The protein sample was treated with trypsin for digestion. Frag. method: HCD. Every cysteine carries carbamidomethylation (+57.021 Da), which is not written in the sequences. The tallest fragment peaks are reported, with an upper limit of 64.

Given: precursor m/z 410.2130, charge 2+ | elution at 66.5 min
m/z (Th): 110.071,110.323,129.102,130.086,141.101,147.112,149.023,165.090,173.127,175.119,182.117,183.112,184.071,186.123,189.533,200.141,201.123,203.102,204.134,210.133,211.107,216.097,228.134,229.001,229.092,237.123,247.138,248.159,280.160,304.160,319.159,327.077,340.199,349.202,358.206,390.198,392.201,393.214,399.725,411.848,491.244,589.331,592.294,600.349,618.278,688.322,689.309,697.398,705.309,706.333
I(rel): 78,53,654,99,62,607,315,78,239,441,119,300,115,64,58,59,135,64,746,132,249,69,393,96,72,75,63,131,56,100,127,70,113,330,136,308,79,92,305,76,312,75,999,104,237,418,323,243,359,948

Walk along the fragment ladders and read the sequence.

Neutral mass 818.411 Da (precursor m/z 410.2130, 2+).

The y series goes from the C-terminus, and its starting value is water plus a proton (19.018):
y1 147.112: +128.094 = K
y2 204.134: +57.022 = G
y3 319.159: +115.025 = D
y4 390.198: +71.039 = A
y5 491.244: +101.046 = T
y6 592.294: +101.050 = T
y7 706.333: +114.039 = N
How far from the last y ion to MH+? 113.09 = L/I

The peptide that matches is INTTADGK, with a calculated mass of 818.413 Da. Note that the steps do not separate L from I.

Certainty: confident
Peaks accounted for: 147.112 y1 | 204.134 y2 | 319.159 y3 | 390.198 y4 | 491.244 y5 | 592.294 y6 | 706.333 y7 | 228.134 b2 | 129.102 y1-H2O | 130.086 y1-NH3 | 186.123 y2-H2O | 237.123 y5-H2O++ | 688.322 y7-H2O | 689.309 y7-NH3 | 211.107 b2-NH3 | 200.141 a2 | 203.102 internal-TT | 216.097 internal-NT